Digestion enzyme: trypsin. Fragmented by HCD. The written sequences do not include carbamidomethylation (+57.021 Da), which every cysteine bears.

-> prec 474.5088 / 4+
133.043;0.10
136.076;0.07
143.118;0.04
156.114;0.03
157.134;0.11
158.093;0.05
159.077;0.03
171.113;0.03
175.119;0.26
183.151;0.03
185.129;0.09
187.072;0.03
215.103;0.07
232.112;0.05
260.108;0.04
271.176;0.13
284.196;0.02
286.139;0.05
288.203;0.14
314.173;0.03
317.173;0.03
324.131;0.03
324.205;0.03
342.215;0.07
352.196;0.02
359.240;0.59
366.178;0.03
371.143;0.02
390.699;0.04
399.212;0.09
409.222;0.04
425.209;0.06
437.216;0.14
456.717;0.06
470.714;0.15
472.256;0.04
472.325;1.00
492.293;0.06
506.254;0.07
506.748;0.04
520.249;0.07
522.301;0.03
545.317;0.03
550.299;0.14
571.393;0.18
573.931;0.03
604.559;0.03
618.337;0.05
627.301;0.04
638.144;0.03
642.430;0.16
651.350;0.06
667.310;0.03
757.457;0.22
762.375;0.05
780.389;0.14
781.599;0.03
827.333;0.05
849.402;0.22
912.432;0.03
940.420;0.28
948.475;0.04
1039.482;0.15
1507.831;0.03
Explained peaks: 472.325 is y4, 359.240 is y3, 940.420 is b8, 175.119 is y1, 757.457 is y7, 571.393 is y5, 642.430 is y6, 1039.482 is b9, 470.714 is b8++, 780.389 is b7, 288.203 is y2, 550.299 is b5, 437.216 is b4, 271.176 is y2-NH3, 157.134 is a2, 133.043 is immonium C(cam), 185.129 is b2, 215.103 is VD internal, 342.215 is y3-NH3, 520.249 is b9++, 651.350 is b6, 762.375 is b7-H2O, 158.093 is y1-NH3, 232.112 is CV-CO internal, 286.139 is VDA internal, 409.222 is a4, 260.108 is CV internal, 143.118 is AV-CO internal, 390.699 is b7++, 627.301 is b11++, 912.432 is a8, 522.301 is a5, 187.072 is AD internal, 366.178 is DHI internal, 171.113 is AV internal, 317.173 is b6-H2O++, 314.173 is VVD internal, 324.131 is ADH internal, 159.077 is AD-CO internal, 284.196 is AVL internal, 352.196 is HIT internal
Candidates, best first:
1. LADHITECVVDAVLAIR, 0.99
Matched intensity: 81%; Bonds covered: 14 of 16